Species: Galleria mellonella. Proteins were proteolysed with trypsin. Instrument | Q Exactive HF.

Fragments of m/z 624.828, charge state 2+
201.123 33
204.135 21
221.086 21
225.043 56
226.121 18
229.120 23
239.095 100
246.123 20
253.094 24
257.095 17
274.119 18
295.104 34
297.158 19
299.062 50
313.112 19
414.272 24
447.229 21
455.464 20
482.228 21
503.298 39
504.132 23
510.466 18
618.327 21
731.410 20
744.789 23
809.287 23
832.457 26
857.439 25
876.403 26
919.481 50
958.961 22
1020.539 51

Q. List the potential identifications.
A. VETSTIDNTIR (very high)

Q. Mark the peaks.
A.
y4	503.298
y5	618.327
y6	731.410
y7	832.457
y9	1020.539
b2	229.120
a2	201.123

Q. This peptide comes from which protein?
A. Acidic juvenile hormone-suppressible protein 1 (LOC113516266, A0ABM3N002), residues 648 to 658 (not unique: other genes encoding it, 1).

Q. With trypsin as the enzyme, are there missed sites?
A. It has none.

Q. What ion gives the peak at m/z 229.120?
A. For m/z 229.120, the assignment is b2: the first 2 residues (VE), charge 1+.

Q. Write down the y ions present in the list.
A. y4, y5, y6, y7 and y9.